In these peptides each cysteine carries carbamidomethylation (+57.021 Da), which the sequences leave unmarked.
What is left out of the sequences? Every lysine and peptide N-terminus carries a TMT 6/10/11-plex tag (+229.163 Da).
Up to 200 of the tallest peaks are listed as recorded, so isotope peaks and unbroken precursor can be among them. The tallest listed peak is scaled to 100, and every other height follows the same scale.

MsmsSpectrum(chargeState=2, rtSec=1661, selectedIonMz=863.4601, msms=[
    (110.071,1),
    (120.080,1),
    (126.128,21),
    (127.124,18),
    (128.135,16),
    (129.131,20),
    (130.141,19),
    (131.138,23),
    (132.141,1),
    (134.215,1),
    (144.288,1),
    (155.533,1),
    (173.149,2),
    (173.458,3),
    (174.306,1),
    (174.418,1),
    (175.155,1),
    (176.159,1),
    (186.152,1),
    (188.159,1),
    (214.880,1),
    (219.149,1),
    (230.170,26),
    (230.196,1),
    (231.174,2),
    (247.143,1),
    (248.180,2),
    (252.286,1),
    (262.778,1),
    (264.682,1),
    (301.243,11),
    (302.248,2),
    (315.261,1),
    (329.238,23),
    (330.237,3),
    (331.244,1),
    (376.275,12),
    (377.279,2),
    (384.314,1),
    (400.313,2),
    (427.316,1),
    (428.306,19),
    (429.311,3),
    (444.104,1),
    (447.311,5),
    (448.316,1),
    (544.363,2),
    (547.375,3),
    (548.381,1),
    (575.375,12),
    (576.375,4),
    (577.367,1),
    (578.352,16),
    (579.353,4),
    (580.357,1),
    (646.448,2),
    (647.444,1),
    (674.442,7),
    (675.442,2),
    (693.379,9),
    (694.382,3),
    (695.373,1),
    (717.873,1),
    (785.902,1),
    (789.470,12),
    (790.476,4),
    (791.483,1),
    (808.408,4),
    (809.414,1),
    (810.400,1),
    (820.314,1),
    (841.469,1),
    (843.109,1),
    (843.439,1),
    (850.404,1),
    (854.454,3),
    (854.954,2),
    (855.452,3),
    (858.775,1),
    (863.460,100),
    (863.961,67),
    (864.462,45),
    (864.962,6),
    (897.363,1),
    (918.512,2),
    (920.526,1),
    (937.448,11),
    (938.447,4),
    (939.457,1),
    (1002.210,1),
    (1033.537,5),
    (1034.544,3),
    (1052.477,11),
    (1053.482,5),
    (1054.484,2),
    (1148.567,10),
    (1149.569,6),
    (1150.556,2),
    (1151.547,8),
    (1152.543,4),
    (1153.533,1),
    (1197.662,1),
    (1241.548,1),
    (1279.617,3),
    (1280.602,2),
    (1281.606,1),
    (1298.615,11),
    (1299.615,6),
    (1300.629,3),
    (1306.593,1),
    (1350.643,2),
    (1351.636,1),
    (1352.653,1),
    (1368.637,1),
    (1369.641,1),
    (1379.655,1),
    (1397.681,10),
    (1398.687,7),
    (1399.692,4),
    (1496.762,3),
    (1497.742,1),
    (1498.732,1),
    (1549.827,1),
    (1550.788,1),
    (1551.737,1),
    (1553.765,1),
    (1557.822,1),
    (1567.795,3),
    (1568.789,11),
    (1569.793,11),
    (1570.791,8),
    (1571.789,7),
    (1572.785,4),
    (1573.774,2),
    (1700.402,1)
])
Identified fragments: 376.28 y1 +K; 447.31 y2 +A; 578.35 y3 +M; 693.38 y4 +D; 808.41 y5 +D; 937.45 y6 +E; 1052.48 y7 +D; 1151.55 y8 +V; 1298.62 y9 +F; 1397.68 y10 +V; 329.24 b1 +V; 428.31 b2 +V; 575.38 b3 +F; 674.44 b4 +V; 789.47 b5 +D; 918.51 b6 +E; 1033.54 b7 +D; 1148.57 b8 +D; 1279.62 b9 +M; 1350.64 b10 +A; 1280.60 y9-18; 301.24 a1; 400.31 a2; 547.38 a3; 646.45 a4; 854.45 p-18(2+); 863.46 p(2+); 219.15 int VF-28; 247.14 int VF; 120.08 F immonium; 230.17 cleaved tag; 126.13 tag reporter; 127.12 tag reporter; 128.14 tag reporter; 129.13 tag reporter; 130.14 tag reporter; 131.14 tag reporter; 132.14 tag reporter iso1; 231.17 cleaved tag iso1; 302.25 a1 iso1; 377.28 y1 iso1; 429.31 b2 iso1; 448.32 y2 iso1; 548.38 a3 iso1; 576.38 b3 iso1; 579.35 y3 iso1; 580.36 y3 iso2; 675.44 b4 iso1; 694.38 y4 iso1; 790.48 b5 iso1; 791.48 b5 iso2; 809.41 y5 iso1; 854.95 p-18(2+) iso1; 855.45 p-18(2+) iso2; 863.96 p(2+) iso1; 864.46 p(2+) iso2; 864.96 p(2+) iso3; 938.45 y6 iso1; 939.46 y6 iso2; 1034.54 b7 iso1; 1053.48 y7 iso1; 1054.48 y7 iso2; 1149.57 b8 iso1; 1152.54 y8 iso1; 1281.61 y9-18 iso1; 1299.62 y9 iso1; 1300.63 y9 iso2; 1351.64 b10 iso1; 1398.69 y10 iso1; 1399.69 y10 iso2
Call: VVFVDEDDMAK
Estimated confidence: 0.99
Modified residues: only the fixed ones | Precursor mass error: -0.2 ppm | Share of listed intensity explained: 86% | Bonds covered: 10 of 10 | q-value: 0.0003 | Measured neutral mass: 1724.906 Da | Order not fixed by the main ion series: none

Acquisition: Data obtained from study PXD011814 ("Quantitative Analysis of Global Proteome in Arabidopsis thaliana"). The biological material was derived from Arabidopsis thaliana. Sample conditions: material: seedling. Proteolysis was carried out with trypsin. The peptide ions were fragmented by HCD; the mass spectrometer was Q Exactive.